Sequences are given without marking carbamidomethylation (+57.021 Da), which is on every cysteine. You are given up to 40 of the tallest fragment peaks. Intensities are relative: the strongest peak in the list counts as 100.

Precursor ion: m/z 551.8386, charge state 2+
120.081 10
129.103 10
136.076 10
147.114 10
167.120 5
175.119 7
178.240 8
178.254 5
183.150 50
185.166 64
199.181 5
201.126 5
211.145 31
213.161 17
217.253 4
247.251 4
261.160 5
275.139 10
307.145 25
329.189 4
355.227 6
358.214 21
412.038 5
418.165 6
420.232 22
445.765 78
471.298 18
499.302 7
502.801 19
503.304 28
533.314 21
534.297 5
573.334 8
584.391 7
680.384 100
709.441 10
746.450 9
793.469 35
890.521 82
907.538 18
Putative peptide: IVPLFILCK 99%
Modifications: only the fixed ones
Elemental formula: C54H91N11O11S
Calculated monoisotopic mass: 1101.6620 Da
Bonds covered: 7 of 8
Source protein: Dynein heavy chain, cytoplasmic (dhc-1, Q19020)
Observed mass: 1101.663 Da
Order not fixed by the main ion series: I1-V2
Explained peaks: 120.08: F immonium; 129.10: y1-H2O; 147.11: y1; 183.15: int. PL-CO; 185.17: a2; 211.15: int. PL; 213.16: b2; 261.16: int. LF; 307.15: y2; 358.21: int. PLF; 420.23: y3; 445.77: y7 2+; 471.30: int. PLFI; 533.31: y4; 680.38: y5; 793.47: y6; 890.52: y7

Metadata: The sample material stems from Caenorhabditis elegans. The sample: material: whole body; genotype: wild type; treatment: Pseudomonas lurida MYb11; time: 12 h post L4 (young adult); medium: peptone-free medium plates. Protein cleavage by trypsin. The measurements used Orbitrap Fusion Lumos as the mass spectrometer and HCD for fragmentation.